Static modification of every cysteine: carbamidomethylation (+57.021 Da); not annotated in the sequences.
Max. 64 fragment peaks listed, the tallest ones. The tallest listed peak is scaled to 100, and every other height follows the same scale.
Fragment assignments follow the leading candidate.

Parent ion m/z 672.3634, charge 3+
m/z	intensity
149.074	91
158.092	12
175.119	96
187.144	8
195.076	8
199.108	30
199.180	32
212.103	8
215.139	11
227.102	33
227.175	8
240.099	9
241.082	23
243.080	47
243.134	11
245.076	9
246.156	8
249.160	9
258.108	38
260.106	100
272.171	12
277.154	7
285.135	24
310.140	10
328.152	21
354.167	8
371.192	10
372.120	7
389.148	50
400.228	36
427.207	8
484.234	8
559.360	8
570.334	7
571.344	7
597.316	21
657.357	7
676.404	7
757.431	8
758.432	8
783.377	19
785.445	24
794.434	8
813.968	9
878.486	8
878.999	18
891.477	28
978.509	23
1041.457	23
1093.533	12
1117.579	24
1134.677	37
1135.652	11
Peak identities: 175.119 [y1], 246.156 [y2], 559.360 [y5], 785.445 [y7], 757.431 [y13^2+], 813.968 [y14^2+], 878.486 [y15^2+], 260.106 [b2], 389.148 [b3], 158.092 [y1-NH3], 1134.677 [y10-NH3], 243.080 [b2-NH3], 372.120 [b3-NH3], 371.192 [internal QEL]
Interpretation: MQELYAQPIRPELVTAR, 0.90
Modifications: none
Formula: C89H147N25O26S
Calculated monoisotopic mass: 2014.0670 Da
Mass error: +0.7 ppm
Intensity explained: 38%
Bonds covered: 7 of 16
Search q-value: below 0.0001
Neutral mass: 2014.068 Da
Stretches of unproven order: M1-Q2, Y5-R10, P11-E12, L13-T15

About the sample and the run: Sample from Microbacterium sp. LEw-1055. Recorded for this sample: strain: Viu22. The proteins had been digested by trypsin. Data were collected on Q Exactive HF.